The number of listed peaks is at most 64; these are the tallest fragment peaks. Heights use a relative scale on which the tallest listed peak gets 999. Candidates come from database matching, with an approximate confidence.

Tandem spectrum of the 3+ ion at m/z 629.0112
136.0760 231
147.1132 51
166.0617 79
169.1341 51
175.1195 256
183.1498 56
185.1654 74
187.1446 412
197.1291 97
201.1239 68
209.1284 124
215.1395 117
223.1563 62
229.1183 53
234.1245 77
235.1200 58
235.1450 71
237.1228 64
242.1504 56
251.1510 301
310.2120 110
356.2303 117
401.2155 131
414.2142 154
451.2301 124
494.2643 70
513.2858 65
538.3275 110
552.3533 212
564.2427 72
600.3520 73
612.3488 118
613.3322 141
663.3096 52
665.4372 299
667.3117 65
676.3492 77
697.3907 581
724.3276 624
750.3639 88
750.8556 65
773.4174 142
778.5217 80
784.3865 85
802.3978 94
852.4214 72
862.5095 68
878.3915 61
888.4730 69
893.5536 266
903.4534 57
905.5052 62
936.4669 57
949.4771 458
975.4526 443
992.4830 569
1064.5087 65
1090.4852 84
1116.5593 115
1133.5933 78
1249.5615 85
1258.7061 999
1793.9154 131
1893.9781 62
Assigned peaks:
m/z 175.1195: y1+
m/z 310.2120: int(PVL)
m/z 356.2303: b4+
m/z 451.2301: y3+
m/z 538.3275: int(PVLID)
m/z 552.3533: b6+
m/z 665.4372: b7+
m/z 667.3117: y5+
m/z 724.3276: y6+
m/z 778.5217: b8+
m/z 893.5536: b9+
m/z 975.4526: y8-NH3+
m/z 992.4830: y8+
m/z 1090.4852: y9-NH3+
Assignment: KAGVPVLIDPK(carb)GTDFER (0.90)
Elemental formula: C84H137N23O26; Mass error: +0.7 ppm; Backbone bonds with an ion: 9 of 16; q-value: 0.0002; Neutral mass: 1884.012 Da; Order not fixed by the main ion series: K1-V4, P5-V6, P10-K11, T13-D14, F15-E16

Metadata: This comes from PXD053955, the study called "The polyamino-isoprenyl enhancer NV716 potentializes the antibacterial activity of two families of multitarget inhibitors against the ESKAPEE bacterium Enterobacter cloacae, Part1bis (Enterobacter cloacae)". The specimen is from Enterobacter cloacae. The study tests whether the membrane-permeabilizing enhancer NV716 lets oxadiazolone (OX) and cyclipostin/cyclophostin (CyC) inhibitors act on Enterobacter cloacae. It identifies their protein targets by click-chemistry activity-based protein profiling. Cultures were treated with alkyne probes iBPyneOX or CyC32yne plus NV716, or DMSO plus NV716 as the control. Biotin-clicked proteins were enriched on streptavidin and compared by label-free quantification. Experimental condition: strain: ATCC 23355; material: cell lysate; extract: streptavidin enrichment of click-labelled proteins. Digest: trypsin. Spectrometer: Q Exactive Plus. Fragment peaks have been charge-reduced to 1+ wherever their charge could be determined.